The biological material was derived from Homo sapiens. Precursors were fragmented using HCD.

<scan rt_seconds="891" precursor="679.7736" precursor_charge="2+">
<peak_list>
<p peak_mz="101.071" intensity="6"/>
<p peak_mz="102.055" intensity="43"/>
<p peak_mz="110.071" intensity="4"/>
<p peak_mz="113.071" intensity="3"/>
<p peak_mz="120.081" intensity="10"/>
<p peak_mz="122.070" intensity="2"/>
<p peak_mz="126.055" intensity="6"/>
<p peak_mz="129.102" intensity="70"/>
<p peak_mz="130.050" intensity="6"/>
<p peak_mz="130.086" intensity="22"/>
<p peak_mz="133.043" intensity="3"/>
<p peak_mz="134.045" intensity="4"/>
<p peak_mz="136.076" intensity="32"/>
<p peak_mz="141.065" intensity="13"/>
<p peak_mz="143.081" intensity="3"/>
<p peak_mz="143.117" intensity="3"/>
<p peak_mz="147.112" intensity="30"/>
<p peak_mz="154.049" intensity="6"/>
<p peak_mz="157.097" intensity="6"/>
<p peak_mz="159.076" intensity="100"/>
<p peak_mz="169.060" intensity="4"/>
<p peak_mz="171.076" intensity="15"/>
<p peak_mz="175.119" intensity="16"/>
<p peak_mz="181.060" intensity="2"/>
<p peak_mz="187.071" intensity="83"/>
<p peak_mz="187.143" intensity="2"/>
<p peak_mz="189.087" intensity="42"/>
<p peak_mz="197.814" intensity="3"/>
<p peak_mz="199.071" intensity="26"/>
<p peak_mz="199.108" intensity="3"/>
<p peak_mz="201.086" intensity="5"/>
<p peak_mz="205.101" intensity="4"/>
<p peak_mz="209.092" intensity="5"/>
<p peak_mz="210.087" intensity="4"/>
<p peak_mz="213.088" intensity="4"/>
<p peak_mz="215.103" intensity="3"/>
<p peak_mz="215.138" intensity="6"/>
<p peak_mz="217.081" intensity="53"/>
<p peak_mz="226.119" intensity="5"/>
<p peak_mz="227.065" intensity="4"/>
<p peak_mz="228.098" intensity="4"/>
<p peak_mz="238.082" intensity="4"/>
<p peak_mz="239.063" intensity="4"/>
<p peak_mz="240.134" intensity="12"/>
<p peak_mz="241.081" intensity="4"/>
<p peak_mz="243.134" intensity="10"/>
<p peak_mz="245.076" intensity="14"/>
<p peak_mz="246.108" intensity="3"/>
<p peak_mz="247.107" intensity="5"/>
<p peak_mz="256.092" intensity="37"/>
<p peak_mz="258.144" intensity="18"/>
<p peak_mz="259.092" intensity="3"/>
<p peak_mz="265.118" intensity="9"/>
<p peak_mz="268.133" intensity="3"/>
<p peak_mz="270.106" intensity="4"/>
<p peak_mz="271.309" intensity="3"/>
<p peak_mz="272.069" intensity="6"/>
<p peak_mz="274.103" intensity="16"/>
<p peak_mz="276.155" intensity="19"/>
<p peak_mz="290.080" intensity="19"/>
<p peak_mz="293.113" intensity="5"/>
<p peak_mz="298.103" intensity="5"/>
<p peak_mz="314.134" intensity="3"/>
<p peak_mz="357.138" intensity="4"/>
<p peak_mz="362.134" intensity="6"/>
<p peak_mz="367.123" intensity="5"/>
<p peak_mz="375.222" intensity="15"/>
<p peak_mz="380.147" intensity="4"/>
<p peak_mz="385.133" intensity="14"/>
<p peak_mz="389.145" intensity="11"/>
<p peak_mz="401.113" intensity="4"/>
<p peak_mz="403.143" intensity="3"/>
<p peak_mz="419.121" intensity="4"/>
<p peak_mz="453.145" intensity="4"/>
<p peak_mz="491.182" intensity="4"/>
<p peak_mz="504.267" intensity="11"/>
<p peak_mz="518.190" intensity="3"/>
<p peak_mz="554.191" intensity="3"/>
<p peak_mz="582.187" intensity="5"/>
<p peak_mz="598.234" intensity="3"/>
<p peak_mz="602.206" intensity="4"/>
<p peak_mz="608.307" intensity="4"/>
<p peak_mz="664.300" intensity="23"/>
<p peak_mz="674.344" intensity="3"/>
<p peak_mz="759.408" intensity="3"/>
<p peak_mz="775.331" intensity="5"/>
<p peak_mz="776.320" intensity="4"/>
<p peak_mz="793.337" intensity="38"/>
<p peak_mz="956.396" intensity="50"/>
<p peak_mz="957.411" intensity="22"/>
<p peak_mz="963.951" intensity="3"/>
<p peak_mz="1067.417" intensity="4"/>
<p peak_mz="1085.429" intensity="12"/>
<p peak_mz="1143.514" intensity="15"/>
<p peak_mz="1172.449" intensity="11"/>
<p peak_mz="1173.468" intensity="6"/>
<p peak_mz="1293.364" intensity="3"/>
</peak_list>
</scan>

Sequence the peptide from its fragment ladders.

The precursor at m/z 679.7736 with charge 2+ has a neutral mass of 1357.533 Da.

y ladder from the C-terminus, baseline water + proton = 19.018:
y1 147.112: +128.094 = K
y2 276.155: +129.043 = E
y3 375.222: +99.067 = V
y4 504.267: +129.045 = E
y5 664.300: +160.033 = C(+57.02)
y6 793.337: +129.037 = E
y7 956.396: +163.059 = Y
y8 1085.429: +129.033 = E
From the last y ion up to MH+: 273.11 = tentatively C(+57.02) + L/I, or S + W, order unknown

b ladder from the N-terminus, baseline proton = 1.007:
b? 187.071: +186.064 = tentatively W, or A + D, or E + G, order unknown
b? 274.103: +87.032 = S
b? 403.143: +129.040 = E

These singly charged ions give only part of the sequence: [gap 186.064]SEYEC(cam)EVEK.

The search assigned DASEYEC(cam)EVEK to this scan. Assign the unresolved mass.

The gap of 186.064 is DA, calculated 186.064.
Whole peptide: calculated 1357.534 Da, measured 1357.533.

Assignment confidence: 0.99
Assigned peaks:
- 102.055: E immonium
- 129.102: y1-H2O
- 130.086: y1-NH3
- 133.043: C(cam) immonium
- 136.076: Y immonium
- 147.112: y1
- 159.076: a2
- 169.060: b2-H2O
- 187.071: b2
- 189.087: SE-CO internal
- 199.071: SE-H2O internal
- 217.081: SE internal
- 246.108: a3
- 256.092: b3-H2O
- 258.144: y2-H2O
- 265.118: EY-CO internal
- 272.069: EC(cam)-H2O internal
- 274.103: b3
- 276.155: y2
- 290.080: EC(cam) internal
- 293.113: EY internal
- 362.134: SEY-H2O internal
- 375.222: y3
- 380.147: SEY internal
- 385.133: b4-H2O
- 389.145: C(cam)EV internal
- 401.113: EC(cam)E-H2O internal
- 403.143: b4
- 419.121: EC(cam)E internal
- 453.145: YEC(cam) internal
- 504.267: y4
- 518.190: EC(cam)EV internal
- 582.187: EYEC(cam) internal
- 664.300: y5
- 775.331: y6-H2O
- 776.320: y6-NH3
- 793.337: y6
- 956.396: y7
- 1067.417: y8-H2O
- 1085.429: y8